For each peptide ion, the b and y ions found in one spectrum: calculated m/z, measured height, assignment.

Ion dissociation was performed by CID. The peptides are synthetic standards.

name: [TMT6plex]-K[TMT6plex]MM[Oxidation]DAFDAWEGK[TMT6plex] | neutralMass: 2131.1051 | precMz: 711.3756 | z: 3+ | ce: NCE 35
359.738;0.059 b2++,
376.276;0.294 y1,
410.232;0.059 y5++,
433.297;0.588 y2,
490.769;0.529 b4++,
526.288;0.118 b5++,
562.340;0.471 y3,
587.428;0.059 b1,
599.822;0.177 b6++,
657.335;0.941 b7++,
692.854;0.471 b8++,
748.419;0.471 y4,
785.894;0.294 b9++,
819.456;1.000 y5,
850.415;0.471 b10++,
878.926;0.059 b11++,
934.483;0.118 y6,
1051.568;0.059 b5,
1081.552;0.059 y7,
1152.589;0.177 y8,
1267.616;0.118 y9

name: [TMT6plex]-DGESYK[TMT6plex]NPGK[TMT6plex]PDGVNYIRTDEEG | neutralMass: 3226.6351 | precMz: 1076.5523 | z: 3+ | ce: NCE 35
345.197;0.030 b1,
531.261;0.040 b3,
618.293;0.020 b4,
626.794;0.030 y11++,
703.869;0.020 b9++,
706.300;0.020 y6,
781.357;0.020 b5,
819.384;0.020 y7,
882.498;0.270 b10++,
911.463;0.030 y14++,
931.025;0.020 b11++,
939.973;0.040 y15++,
982.448;0.030 y8,
988.500;1.000 y16++,
1017.049;0.020 b13++,
1045.521;0.030 y17++,
1096.491;0.030 y9,
1123.605;0.020 b15++,
1138.615;0.040 b6,
1195.559;0.020 y10,
1205.136;0.010 b16++,
1224.150;0.030 y18++,
1252.657;0.860 b7,
1261.678;0.030 b17++,
1305.682;0.020 y19++,
1349.710;0.080 b8,
1367.607;0.010 y12,
1406.732;0.020 b9,
1442.230;0.190 y22++,
1447.766;0.020 b20++,
1464.660;0.170 y13,
1821.918;0.020 y14,
1976.069;0.020 b12

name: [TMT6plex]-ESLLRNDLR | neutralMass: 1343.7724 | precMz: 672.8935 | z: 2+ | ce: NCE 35
288.203;0.600 y2,
359.213;0.030 b1,
493.791;0.050 y8++,
517.273;0.020 y4,
529.296;0.060 b7++,
559.329;0.030 b3,
585.838;0.030 b8++,
786.458;0.010 y6,
828.514;0.010 b5,
942.557;0.010 b6,
986.574;0.030 y8,
1057.584;1.000 b7,
1170.668;0.040 b8

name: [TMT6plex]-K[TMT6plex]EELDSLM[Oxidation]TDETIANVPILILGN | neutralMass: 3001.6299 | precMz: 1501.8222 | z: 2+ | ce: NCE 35
587.428;0.020 b1,
716.471;0.020 b2,
739.471;0.110 y7,
838.540;0.010 y8,
845.513;0.040 b3,
883.450;0.050 b11++,
933.974;0.070 b12++,
958.597;0.080 b4,
990.516;0.100 b13++,
1023.620;0.020 y10,
1026.035;0.150 b14++,
1073.624;0.370 b5,
1083.056;0.440 b15++,
1132.590;1.000 b16++,
1160.656;0.030 b6,
1181.117;0.030 b17++,
1237.751;0.130 y12,
1273.740;0.070 b7,
1294.201;0.190 b19++,
1350.743;0.190 b20++,
1366.794;0.020 y13,
1407.285;0.050 b21++,
1420.776;0.040 b8,
1435.796;0.050 b22++,
1521.823;0.010 b9,
1636.850;0.130 b10,
1765.893;0.050 b11,
1866.941;0.040 b12,
1930.020;0.010 y18,
1980.025;0.120 b13

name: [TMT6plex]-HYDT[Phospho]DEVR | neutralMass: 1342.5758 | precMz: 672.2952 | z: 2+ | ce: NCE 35
274.187;0.620 y2,
350.139;0.020 y5++,
367.229;0.150 b1,
403.230;0.420 y3,
407.653;0.010 y6++,
413.670;0.050 b4++,
471.184;0.040 b5++,
489.184;0.040 y7++,
518.257;0.450 y4,
530.292;0.190 b2,
535.705;0.150 b6++,
585.239;0.130 b7++,
645.319;1.000 b3,
699.271;0.120 y5,
814.298;0.090 y6,
826.333;0.040 b4,
941.360;0.260 b5,
977.361;0.090 y7,
1070.403;0.380 b6,
1169.471;0.150 b7

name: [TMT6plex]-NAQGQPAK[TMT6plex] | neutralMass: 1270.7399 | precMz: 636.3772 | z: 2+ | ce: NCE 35
344.213;0.182 b1,
376.276;0.273 y1,
415.250;0.136 b2,
447.313;0.091 y2,
543.309;0.364 b3,
544.366;1.000 y3,
600.330;0.182 b4,
728.389;0.636 b5,
729.446;0.409 y5,
857.504;0.091 y6,
896.479;0.182 b7,
928.541;0.136 y7

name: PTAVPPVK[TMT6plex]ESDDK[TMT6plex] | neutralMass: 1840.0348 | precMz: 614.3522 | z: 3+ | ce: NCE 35
199.108;0.010 b2,
270.145;0.050 b3,
369.213;0.120 b4,
376.276;0.040 y1,
466.266;0.020 b5,
491.303;0.140 y2,
563.319;0.010 b6,
574.847;0.030 b9++,
590.335;0.030 y6++,
606.330;0.060 y3,
675.877;0.020 b11++,
688.395;0.030 y8++,
693.362;0.010 y4,
736.922;1.000 y9++,
786.456;0.020 y10++,
821.974;0.060 y11++,
822.404;0.060 y5,
872.498;0.020 y12++